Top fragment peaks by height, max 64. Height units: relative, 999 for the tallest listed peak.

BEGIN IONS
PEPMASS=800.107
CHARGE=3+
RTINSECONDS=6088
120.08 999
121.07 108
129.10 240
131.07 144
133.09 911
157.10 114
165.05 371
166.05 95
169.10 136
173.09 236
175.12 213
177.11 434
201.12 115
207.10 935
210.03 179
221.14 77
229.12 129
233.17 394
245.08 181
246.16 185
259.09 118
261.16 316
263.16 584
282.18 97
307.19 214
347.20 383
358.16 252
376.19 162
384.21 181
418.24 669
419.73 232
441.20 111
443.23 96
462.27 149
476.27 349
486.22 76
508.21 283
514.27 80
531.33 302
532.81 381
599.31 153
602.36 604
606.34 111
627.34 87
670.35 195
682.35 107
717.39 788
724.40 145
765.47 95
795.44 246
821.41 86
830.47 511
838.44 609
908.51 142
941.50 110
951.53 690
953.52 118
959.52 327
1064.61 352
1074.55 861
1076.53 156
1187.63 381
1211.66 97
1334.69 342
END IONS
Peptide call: (carb)-LAKENAPAIIFIDEIDAIATAR [0.80]
What each peak is: {"y1": 175.12, "y2": 246.16, "y3": 347.20, "y4": 418.24, "y5": 531.33, "y6": 602.36, "y7": 717.39, "y8": 830.47, "y9": 959.52, "y10": 1074.55, "y11": 1187.63, "y12": 1334.69, "y13(2+)": 724.40, "b1": 157.10, "b6": 670.35, "b7(2+)": 384.21, "b8": 838.44, "b8(2+)": 419.73, "b9": 951.53, "b9(2+)": 476.27, "b10": 1064.61, "b10(2+)": 532.81, "b11(2+)": 606.34, "y9-18": 941.50, "b8-17": 821.41, "a1": 129.10, "int(AP)": 169.10, "int(AT)": 173.09, "int(ID-28)": 201.12, "int(ID)": 229.12, "int(IF-28)": 233.17, "int(DE)": 245.08, "int(IF)": 261.16, "int(PAI)": 282.18, "int(IDE)": 358.16, "int(FID)": 376.19, "int(AKEN)": 443.23, "Imm-F": 120.08}

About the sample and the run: The sample was prepared from Marchantia polymorpha. Digestion: trypsin. These are HCD spectra acquired on Q Exactive.